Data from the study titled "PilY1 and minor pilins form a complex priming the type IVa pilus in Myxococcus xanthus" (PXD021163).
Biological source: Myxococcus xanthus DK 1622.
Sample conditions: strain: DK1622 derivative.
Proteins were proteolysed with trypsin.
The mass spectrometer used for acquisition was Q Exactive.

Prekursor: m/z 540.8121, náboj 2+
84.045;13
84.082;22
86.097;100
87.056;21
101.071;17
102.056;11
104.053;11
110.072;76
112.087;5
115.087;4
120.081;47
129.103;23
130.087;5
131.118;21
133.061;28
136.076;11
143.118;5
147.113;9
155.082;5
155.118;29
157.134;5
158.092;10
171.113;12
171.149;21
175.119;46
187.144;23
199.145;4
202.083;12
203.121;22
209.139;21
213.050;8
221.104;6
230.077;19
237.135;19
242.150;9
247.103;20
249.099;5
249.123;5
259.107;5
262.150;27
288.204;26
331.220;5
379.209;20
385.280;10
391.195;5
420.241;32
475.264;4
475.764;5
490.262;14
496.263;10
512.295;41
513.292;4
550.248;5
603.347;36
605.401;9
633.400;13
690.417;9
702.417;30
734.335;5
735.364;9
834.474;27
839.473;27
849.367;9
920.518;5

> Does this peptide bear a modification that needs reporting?
Modifications to report: none.

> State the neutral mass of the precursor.
The value is 1079.610 Da, the product of (m/z − 1.00728) and 2.

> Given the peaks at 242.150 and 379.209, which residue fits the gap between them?
The interval measures 137.059 and matches histidine (H), residue mass 137.059.

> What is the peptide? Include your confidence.
  LQHVIVESR	confident

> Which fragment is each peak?
86.10 imm. L/I; 110.07 imm. H; 175.12 y_1; 603.35 y_5; 420.24 y_7++; 702.42 y_6; 262.15 y_2; 839.47 y_7; 379.21 b_3; 101.07 imm. Q; 490.26 y_4; 84.05 imm. E-H2O; 102.06 imm. E; 158.09 y_1-NH3; 242.15 b_2; 112.09 imm. R-NH3; 391.20 y_3; 475.76 y_8-H2O++ 13C; 475.26 y_8-H2O++

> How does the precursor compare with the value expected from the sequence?
The error is +0.8 ppm relative to the theoretical m/z of 540.8116.

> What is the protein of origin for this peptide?
Chromosome partition protein Smc (smc, Q1D2R5), residues 556 to 564.

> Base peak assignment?
The annotation at m/z 86.097 is imm. L/I, which stands for the immonium ion of leucine or isoleucine.

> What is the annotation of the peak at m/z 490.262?
The annotation at m/z 490.262 is y_4, which stands for the last 4 residues (VESR), charge 1+.